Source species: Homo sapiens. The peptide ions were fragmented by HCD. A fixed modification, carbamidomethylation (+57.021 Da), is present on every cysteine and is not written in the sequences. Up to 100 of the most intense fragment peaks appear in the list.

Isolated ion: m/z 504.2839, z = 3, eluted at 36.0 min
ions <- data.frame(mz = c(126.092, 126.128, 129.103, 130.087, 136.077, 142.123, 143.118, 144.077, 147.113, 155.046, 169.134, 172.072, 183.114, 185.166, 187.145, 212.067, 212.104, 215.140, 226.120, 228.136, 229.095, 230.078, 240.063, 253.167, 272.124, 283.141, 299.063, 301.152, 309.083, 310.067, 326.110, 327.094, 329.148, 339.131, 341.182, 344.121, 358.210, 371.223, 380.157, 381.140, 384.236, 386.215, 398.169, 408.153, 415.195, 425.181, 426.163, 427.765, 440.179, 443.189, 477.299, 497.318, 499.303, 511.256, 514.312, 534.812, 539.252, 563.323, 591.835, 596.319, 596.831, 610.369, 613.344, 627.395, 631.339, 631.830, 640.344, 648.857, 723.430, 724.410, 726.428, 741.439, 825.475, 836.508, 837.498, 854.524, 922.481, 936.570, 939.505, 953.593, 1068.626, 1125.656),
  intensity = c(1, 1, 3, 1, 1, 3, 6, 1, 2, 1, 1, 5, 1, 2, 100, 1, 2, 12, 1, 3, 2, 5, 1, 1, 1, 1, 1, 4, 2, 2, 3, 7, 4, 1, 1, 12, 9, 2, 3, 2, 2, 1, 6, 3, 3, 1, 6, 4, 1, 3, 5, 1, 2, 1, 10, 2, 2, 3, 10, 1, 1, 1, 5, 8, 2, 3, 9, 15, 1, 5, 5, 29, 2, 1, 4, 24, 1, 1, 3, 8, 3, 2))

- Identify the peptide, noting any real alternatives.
  TLNGGDVINLRPNK (high, 99%)

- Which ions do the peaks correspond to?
  147.113 [y1 +K], 358.210 [y3 +PN], 514.312 [y4 +R], 627.395 [y5 +L], 741.439 [y6 +N], 371.223 [y6++], 854.524 [y7 +I], 427.765 [y7++], 953.593 [y8 +V], 477.299 [y8++], 1068.626 [y9 +D], 534.812 [y9++], 563.323 [y10++ +G], 591.835 [y11++ +G], 648.857 [y12++ +N], 215.140 [b2 +TL], 129.103 [y1-H2O], 130.087 [y1-NH3], 341.182 [y3-NH3], 610.369 [y5-NH3], 724.410 [y6-NH3], 837.498 [y7-NH3], 936.570 [y8-NH3], 640.344 [y12-NH3++], 187.145 [a2], 144.077 [internal NG-CO], 172.072 [internal NG], 212.104 [internal PN], 228.136 [internal LN], 229.095 [internal NGG], 230.078 [internal GGD], 272.124 [internal GDV], 329.148 [internal GGDV], 344.121 [internal NGGD], 384.236 [internal NLR], 497.318 [internal INLR]